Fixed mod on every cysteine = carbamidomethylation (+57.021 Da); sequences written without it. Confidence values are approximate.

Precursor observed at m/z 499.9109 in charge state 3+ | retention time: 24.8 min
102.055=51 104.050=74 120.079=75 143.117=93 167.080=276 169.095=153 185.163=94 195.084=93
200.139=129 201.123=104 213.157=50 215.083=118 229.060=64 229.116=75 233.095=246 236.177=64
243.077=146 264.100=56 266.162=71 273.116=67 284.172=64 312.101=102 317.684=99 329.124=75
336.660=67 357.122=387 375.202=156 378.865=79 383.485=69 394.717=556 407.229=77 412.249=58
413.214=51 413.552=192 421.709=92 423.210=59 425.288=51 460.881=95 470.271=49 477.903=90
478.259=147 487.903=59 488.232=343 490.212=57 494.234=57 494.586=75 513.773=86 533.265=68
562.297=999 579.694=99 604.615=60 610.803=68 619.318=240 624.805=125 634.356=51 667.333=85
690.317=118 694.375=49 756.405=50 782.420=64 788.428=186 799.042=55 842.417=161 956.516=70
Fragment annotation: 284.172 [y2]; 336.660 [y5++]; 842.417 [y7]; 421.709 [y7++]; 478.259 [y8++]; 513.773 [y9++]; 562.297 [y10++]; 375.202 [y10+++]; 619.318 [y11++]; 413.214 [y11+++]; 266.162 [y2-H2O]; 610.803 [y11-NH3++]; 243.077 [b2-H2O]; 357.122 [b3-H2O]; 102.055 [a1]; 233.095 [a2]; 494.234 [parent-NH3+++]
Proposed peptide: EMNPALGIDCLHK [0.99]
Mods: only the fixed ones | From protein: T-complex protein 1 subunit epsilon (CCT5, P48643) | Residues: 484-496 | Organism: Homo sapiens

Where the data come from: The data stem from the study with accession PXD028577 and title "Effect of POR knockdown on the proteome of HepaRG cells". In terms of species, the sample is from Homo sapiens. Recorded for this sample: strain: HepaRG; material: differentiated HepaRG cells. Protease: trypsin. Instrument: 6550 iFunnel Q-TOF LC/MS.